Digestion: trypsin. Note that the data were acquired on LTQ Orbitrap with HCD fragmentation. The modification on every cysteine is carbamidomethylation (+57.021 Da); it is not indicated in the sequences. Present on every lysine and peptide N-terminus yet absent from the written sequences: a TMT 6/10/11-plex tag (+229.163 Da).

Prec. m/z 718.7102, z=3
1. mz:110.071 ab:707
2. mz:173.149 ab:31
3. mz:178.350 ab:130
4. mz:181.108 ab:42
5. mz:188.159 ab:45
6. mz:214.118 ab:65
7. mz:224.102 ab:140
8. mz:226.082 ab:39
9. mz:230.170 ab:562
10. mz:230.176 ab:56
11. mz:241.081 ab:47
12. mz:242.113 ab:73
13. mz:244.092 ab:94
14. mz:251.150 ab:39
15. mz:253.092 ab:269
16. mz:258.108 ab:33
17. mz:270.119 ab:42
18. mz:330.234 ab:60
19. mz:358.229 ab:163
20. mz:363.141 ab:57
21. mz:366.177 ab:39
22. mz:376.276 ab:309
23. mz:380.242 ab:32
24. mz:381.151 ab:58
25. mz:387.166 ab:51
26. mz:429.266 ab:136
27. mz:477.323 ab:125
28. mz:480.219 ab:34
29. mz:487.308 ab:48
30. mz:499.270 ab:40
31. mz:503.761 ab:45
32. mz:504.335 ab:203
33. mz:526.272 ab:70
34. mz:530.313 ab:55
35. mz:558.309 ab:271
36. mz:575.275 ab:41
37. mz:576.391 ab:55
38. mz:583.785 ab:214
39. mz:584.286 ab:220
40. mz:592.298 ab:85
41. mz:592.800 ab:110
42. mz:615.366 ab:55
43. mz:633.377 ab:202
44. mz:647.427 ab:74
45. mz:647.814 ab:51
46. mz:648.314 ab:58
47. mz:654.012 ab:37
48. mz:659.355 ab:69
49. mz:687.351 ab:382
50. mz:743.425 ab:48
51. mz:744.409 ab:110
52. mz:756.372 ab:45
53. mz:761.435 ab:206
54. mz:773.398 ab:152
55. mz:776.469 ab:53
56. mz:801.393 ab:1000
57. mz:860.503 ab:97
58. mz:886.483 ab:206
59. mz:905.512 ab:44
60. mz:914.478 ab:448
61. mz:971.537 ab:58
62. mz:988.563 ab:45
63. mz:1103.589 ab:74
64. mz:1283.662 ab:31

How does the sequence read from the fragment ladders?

Given a precursor m/z of 718.7102 and a charge of 3+, the neutral mass equals 2153.109 Da.

The y series is read from the C-terminus and starts from water plus a proton (19.018):
y1 376.276: +357.258 = K(+229.16)
y2 504.335: +128.059 = Q
y3 633.377: +129.042 = E
y4 761.435: +128.058 = Q
y5 860.503: +99.068 = V
y6 988.563: +128.060 = Q
y7 1103.589: +115.026 = D
Final y -> MH+: 1050.53 = an unread stretch

In the b series, reading runs from the N-terminus and begins at a proton (1.007):
b1 358.229: +357.222 = Q with the terminal +229.16
b2 429.266: +71.037 = A
b3 558.309: +129.043 = E
b4 687.351: +129.042 = E
b5 801.393: +114.042 = N
b6 914.478: +113.085 = L/I

The complement of y 1103.589 lies 137.06 from b 914.478: H

The assignment is QAEENLHDQVQEQK, and calculation gives its mass as 2153.112 Da. Telling L from I takes more than these masses.

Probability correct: 99%
Ion assignments: H immonium (110.071) | internal-EN-H2O (226.082) | intact tag (230.170) | internal-EN (244.092) | internal-LH (251.150) | internal-HD (253.092) | internal-QE (258.108) | a1 (330.234) | b1 (358.229) | internal-LHD (366.177) | y1 (376.276) | internal-HDQ (381.151) | b2 (429.266) | internal-NLHD (480.219) | y2-NH3 (487.308) | y2 (504.335) | b7²⁺ (526.272) | a3 (530.313) | b3 (558.309) | b8-NH3²⁺ (575.275) | b8²⁺ (583.785) | b8²⁺ 13C (584.286) | y3-H2O (615.366) | y3 (633.377) | b9²⁺ (647.814) | b9²⁺ 13C (648.314) | a4 (659.355) | b4 (687.351) | y4-H2O (743.425) | y4-NH3 (744.409) | y4 (761.435) | a5 (773.398) | b5 (801.393) | y5 (860.503) | a6 (886.483) | b6 (914.478) | y6-NH3 (971.537) | y6 (988.563) | y7 (1103.589)